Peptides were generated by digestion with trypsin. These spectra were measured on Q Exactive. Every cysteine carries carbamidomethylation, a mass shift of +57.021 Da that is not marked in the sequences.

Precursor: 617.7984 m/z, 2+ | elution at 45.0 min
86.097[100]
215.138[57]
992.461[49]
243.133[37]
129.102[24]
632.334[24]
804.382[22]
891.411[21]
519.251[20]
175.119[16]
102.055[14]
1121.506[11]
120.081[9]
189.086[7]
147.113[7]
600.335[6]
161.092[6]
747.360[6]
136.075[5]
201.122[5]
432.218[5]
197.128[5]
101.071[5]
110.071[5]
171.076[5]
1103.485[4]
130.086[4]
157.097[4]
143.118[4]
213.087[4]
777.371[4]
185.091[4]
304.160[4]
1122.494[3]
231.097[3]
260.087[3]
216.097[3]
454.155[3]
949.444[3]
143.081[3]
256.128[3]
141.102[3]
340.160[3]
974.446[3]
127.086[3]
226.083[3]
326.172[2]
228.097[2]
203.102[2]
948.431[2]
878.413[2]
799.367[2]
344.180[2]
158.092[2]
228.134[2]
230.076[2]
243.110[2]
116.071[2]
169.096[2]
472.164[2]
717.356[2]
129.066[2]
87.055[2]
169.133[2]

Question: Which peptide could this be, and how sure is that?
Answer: IETSGDLSQER, 0.99

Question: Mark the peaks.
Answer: 175.12 (y1 +R), 304.16 (y2 +E), 432.22 (y3 +Q), 519.25 (y4 +S), 632.33 (y5 +L), 747.36 (y6 +D), 804.38 (y7 +G), 891.41 (y8 +S), 992.46 (y9 +T), 1121.51 (y10 +E), 243.13 (b2 +IE), 344.18 (b3 +T), 158.09 (y1-NH3), 974.45 (y9-H2O), 1103.49 (y10-H2O), 326.17 (b3-H2O), 215.14 (a2), 161.09 (int(TS-CO)), 171.08 (int(TS-H2O)), 189.09 (int(TS)), 201.12 (int(LS)), 203.10 (int(ET-CO)), 213.09 (int(ET-H2O)), 216.10 (int(SQ)), 231.10 (int(ET)), 260.09 (int(SGD)), 86.10 (immonium L/I), 101.07 (immonium Q), 102.06 (immonium E)